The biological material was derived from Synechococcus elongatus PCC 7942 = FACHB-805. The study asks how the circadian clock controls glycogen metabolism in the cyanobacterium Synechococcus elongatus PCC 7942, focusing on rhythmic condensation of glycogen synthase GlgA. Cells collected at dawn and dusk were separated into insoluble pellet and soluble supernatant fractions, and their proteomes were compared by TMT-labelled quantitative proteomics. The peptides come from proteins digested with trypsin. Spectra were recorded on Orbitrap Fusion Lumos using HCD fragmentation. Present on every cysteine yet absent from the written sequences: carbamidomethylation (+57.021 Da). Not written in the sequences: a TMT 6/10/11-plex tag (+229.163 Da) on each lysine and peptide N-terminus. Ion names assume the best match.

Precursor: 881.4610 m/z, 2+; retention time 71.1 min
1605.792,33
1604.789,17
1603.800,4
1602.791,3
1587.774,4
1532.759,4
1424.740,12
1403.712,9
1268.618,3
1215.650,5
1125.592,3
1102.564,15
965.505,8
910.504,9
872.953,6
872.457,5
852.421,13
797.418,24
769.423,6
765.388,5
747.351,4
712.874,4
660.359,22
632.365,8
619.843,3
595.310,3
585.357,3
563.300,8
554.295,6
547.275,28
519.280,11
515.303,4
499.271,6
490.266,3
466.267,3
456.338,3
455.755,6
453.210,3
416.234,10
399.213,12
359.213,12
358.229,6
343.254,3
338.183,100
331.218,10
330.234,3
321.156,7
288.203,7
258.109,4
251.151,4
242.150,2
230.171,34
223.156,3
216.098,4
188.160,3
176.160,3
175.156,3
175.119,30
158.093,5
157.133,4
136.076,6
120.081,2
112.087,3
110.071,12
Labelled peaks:
y1 +R	175.119
y2 +Y	338.183
y3 +D	453.210
y6 +QIA	765.388
y7 +S	852.421
y8 +I	965.505
y9 +H	1102.564
y10 +I	1215.650
y12 +GM	1403.712
b1 +E	359.213
b2 +G	416.234
b3 +M	547.275
b4 +I	660.359
b5 +H	797.418
b6 +I	910.504
b6++	455.755
b7++ +S	499.271
b8 +Q	1125.592
b8++	563.300
b9++ +I	619.843
b11 +AD	1424.740
b11++	712.874
y1-NH3	158.093
y2-NH3	321.156
b7-H2O++	490.266
b8-H2O++	554.295
a1	331.218
a3	519.280
a4	632.365
a5	769.423
parent-H2O++	872.457
parent-NH3++	872.953
int. SQ	216.098
int. IH-CO	223.156
int. QI	242.150
int. IH	251.151
immonium H	110.071
immonium R-NH3	112.087
immonium Y	136.076
tag ion	230.171
Leading candidate: EGMIHISQIADYR, probability 99%
Theoretical neutral mass: 1760.9082 Da
Matched intensity: 77%
Backbone bonds with an ion: 12 of 12
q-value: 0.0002
Measured neutral mass: 1760.907 Da
Order taken from the database: none